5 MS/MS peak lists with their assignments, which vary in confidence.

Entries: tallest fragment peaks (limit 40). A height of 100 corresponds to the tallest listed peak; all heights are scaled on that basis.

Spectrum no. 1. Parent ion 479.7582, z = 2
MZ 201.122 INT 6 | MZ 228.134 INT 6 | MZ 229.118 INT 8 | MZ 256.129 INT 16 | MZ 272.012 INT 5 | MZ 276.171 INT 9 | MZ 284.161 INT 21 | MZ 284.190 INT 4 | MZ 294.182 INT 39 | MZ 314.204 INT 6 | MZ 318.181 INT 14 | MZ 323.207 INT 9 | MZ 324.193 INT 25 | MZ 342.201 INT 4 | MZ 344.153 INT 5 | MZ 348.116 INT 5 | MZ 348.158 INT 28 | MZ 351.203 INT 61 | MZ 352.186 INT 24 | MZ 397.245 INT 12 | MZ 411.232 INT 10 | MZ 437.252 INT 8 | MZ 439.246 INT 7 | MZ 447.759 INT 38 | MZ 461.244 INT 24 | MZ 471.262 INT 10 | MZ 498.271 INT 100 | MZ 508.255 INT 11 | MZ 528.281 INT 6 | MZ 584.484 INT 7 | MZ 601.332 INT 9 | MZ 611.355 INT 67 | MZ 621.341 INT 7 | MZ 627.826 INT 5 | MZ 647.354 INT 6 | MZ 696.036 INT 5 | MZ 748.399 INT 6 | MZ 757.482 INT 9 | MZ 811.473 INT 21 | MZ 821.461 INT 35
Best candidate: M[Oxidation]K[Lactyl]LFGFK
Estimated confidence: leaning, 75%
Measured neutral mass: 957.502 Da
Ion assignments: 276.17 y2-18, 284.16 b2-64, 294.18 y2, 318.18 internal LFG, 348.16 b2, 351.20 y3, 397.25 b3-64, 447.76 p-64^2, 461.24 b3, 498.27 y4, 601.33 b5-64, 611.36 y5, 748.40 b6-64, 811.47 y6

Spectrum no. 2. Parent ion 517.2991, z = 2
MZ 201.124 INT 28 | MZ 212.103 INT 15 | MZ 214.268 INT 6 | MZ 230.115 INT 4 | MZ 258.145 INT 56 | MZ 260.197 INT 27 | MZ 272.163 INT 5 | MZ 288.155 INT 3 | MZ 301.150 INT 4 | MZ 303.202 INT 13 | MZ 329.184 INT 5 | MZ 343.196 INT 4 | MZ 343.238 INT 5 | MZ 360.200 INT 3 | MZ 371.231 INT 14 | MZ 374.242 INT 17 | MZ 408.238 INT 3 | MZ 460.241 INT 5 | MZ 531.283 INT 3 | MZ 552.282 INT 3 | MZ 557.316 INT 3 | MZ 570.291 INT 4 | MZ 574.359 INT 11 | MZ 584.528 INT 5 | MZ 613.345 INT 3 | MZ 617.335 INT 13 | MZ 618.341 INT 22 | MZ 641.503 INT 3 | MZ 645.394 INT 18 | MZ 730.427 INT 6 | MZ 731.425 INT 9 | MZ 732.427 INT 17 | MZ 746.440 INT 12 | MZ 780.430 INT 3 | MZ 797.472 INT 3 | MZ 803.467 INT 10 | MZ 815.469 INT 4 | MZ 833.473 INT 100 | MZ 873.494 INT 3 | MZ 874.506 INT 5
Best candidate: TVSTAK[Lactyl]AGVK
Estimated confidence: leaning, 75%
Measured neutral mass: 1032.584 Da
Ion assignments: 201.12 b2, 272.16 internal AK[Lactyl], 288.16 b3, 303.20 y3, 329.18 internal K[Lactyl]AG, 343.20 internal AK[Lactyl]A, 374.24 y4, 408.24 y8-18^2, 460.24 b5, 574.36 y5, 645.39 y6, 746.44 y7, 815.47 y8-18, 833.47 y8

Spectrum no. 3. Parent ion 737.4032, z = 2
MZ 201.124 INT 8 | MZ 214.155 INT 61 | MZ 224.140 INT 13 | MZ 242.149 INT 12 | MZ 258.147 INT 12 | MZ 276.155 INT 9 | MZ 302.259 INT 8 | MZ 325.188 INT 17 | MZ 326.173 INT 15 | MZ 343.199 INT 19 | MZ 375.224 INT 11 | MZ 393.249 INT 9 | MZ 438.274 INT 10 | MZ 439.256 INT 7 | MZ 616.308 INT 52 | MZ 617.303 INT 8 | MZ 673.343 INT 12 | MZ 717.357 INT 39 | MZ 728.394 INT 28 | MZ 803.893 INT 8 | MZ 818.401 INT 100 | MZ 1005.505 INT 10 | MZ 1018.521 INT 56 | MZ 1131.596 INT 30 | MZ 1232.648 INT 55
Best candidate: QITLK[Lactyl]TTPASGER
Estimated confidence: leaning, 75%
Measured neutral mass: 1472.792 Da
Ion assignments: 214.16 a2, 224.14 b2-18, 242.15 b2, 325.19 b3-18, 326.17 b3-17, 343.20 b3, 438.27 b4-18, 439.26 b4-17, 616.31 y6, 717.36 y7, 728.39 p-18^2, 818.40 y8, 1018.52 y9, 1131.60 y10, 1232.65 y11

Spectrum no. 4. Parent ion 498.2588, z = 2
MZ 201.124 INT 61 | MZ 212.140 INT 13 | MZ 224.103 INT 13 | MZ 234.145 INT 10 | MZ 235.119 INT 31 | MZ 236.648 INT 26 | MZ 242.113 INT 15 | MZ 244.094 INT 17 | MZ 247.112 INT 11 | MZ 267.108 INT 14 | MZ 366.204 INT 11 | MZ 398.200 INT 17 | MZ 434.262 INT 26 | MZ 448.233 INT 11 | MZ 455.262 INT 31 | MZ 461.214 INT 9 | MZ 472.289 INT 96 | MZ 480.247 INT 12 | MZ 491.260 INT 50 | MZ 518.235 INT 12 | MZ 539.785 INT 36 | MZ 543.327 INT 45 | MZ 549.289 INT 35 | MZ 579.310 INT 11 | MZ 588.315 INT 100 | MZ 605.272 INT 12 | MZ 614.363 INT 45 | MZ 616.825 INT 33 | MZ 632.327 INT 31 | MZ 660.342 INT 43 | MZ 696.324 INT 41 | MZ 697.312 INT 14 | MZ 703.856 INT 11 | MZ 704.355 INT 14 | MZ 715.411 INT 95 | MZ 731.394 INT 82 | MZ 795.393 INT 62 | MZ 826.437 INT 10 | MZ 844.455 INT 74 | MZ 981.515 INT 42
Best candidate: TVVM[Oxidation]DK[Lactyl]SK
Estimated confidence: leaning, 75%
Measured neutral mass: 994.503 Da
Ion assignments: 201.12 b2, 234.15 y2, 366.20 y6-64^2, 398.20 y6^2, 434.26 y3, 549.29 y4, 632.33 y5-64, 696.32 y5, 731.39 y6-64, 795.39 y6

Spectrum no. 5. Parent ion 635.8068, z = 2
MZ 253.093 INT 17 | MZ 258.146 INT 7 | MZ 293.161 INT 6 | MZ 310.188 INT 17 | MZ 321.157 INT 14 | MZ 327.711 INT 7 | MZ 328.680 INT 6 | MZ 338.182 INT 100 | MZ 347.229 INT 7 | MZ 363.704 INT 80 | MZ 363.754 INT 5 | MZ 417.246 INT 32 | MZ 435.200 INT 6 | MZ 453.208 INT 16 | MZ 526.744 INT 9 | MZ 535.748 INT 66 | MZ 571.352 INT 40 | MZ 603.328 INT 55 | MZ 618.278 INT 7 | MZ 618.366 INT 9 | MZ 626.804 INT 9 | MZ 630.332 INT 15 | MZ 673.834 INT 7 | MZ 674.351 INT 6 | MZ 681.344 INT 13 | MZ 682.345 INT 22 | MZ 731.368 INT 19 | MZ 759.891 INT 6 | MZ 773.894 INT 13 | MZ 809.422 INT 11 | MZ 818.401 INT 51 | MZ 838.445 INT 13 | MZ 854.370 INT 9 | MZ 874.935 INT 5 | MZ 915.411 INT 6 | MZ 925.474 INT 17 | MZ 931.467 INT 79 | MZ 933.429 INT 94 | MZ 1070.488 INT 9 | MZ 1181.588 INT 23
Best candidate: K[Lactyl]HDSGAADLER
Estimated confidence: leaning, 75%
Measured neutral mass: 1269.599 Da
Ion assignments: 253.09 internal HD, 310.19 a2, 321.16 b2-17, 338.18 b2, 417.25 y3, 435.20 b3-18, 453.21 b3, 526.74 y10-18^2, 535.75 y10^2, 626.80 p-18^2, 674.35 y6, 731.37 y7, 818.40 y8, 854.37 b8, 915.41 y9-18, 933.43 y9, 1070.49 y10

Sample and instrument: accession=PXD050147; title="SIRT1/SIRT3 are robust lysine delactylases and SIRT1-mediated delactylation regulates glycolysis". The origin of the sample is Homo sapiens. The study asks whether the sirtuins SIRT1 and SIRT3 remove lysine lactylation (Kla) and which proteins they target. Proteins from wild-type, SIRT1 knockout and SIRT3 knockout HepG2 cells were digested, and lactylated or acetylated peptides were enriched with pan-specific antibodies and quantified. HepG2 cell lysates were digested in solution with trypsin. Peptides were enriched with pan anti-Kla or pan anti-Kac antibody beads in NETN buffer, eluted with 0.1% TFA, and analysed label-free on a Q Exactive HF. Recorded for this sample: strain: HepG2; material: cells; health: hepatoblastoma; genotype: SIRT1 knockout; extract: lysine lactylation peptide enrichment (pan anti-Kla). The sample was digested using trypsin. MS2 spectra: HCD, acquired on Q Exactive HF.